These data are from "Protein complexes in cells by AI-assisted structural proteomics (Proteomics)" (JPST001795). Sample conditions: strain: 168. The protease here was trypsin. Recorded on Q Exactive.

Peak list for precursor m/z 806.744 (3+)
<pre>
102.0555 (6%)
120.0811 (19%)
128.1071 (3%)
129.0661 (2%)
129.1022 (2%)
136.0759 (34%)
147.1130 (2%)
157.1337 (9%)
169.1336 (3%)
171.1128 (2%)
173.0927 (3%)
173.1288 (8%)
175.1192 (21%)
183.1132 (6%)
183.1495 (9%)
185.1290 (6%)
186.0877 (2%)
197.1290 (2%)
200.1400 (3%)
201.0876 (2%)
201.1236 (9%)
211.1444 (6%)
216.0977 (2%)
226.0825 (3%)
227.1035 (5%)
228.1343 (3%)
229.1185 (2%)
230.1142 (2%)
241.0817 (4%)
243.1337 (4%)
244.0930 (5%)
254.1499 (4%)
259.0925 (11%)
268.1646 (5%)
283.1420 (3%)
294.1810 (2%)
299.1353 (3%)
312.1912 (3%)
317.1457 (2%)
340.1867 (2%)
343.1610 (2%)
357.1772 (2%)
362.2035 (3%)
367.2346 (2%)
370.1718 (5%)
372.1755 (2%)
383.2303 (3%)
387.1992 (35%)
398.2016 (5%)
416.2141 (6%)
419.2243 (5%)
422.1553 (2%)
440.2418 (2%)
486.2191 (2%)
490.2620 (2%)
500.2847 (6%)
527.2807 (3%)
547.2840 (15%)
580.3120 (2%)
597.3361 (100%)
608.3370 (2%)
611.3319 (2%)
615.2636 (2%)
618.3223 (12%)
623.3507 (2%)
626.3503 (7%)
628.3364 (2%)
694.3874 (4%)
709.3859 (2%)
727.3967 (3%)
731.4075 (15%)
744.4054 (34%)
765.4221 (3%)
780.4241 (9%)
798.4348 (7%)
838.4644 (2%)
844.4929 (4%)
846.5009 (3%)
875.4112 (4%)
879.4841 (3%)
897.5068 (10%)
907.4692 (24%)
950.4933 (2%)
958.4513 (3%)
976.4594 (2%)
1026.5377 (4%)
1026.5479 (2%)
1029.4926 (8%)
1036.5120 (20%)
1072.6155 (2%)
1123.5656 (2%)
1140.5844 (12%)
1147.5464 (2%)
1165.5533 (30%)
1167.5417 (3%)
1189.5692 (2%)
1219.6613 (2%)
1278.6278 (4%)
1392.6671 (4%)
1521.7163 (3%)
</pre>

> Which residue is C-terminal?
Residue: arginine (R).

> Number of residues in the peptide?
Its length is 22 residues.

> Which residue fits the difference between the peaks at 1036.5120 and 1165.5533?
The peaks are 129.0413 apart, matching glutamate (E) with residue mass 129.0426.

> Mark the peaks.
y1 +R at 175.1192, y3 +PD at 387.1992, y4 +L at 500.2847, y5 +P at 597.3361, y6 +F at 744.4054, y7 +Y at 907.4692, y8 +E at 1036.5120, y9 +E at 1165.5533, y10 +I at 1278.6278, y12 +EN at 1521.7163, b2 +VT at 201.1236, b5 +AGS at 416.2141, b7 +PI at 626.3503, b8 +T at 727.3967, b9 +A at 798.4348, b10 +V at 897.5068, b11 +E at 1026.5479, b12 +N at 1140.5844, y3-17 at 370.1718, y5-17 at 580.3120, y9-18 at 1147.5464, b2-18 at 183.1132, b3-18 at 254.1499, b5-18 at 398.2016, b7-18 at 608.3370, b8-18 at 709.3859, b9-18 at 780.4241, b12-17 at 1123.5656, a2 at 173.1288, internal-AG at 129.0661, internal-AV at 171.1128, internal-TA at 173.0927, internal-PI-28 at 183.1495, internal-NI-28 at 200.1400, internal-PI at 211.1444, internal-AGS at 216.0977, internal-EN-18 at 226.0825, internal-NI at 228.1343, internal-VE at 229.1185, internal-TAG at 230.1142, internal-EE-18 at 241.0817, internal-IE at 243.1337, internal-EN at 244.0930, internal-EE at 259.0925, internal-PIT-18 at 294.1810, internal-PIT at 312.1912, internal-TAGS at 317.1457, internal-VEN at 343.1610, internal-ENI at 357.1772, internal-IEE at 372.1755, internal-PITA at 383.2303, internal-EEY at 422.1553, internal-ENIE at 486.2191, Imm-E at 102.0555, Imm-F at 120.0811, Imm-Y at 136.0759

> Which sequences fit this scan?
#1 VTAGSPITAVENIEEYFPLPDR, 99%

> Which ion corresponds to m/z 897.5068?
Ion: b10. m/z: 897.5068. Corresponds to the first 10 residues (VTAGSPITAV), charge 1+.

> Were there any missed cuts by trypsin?
Zero.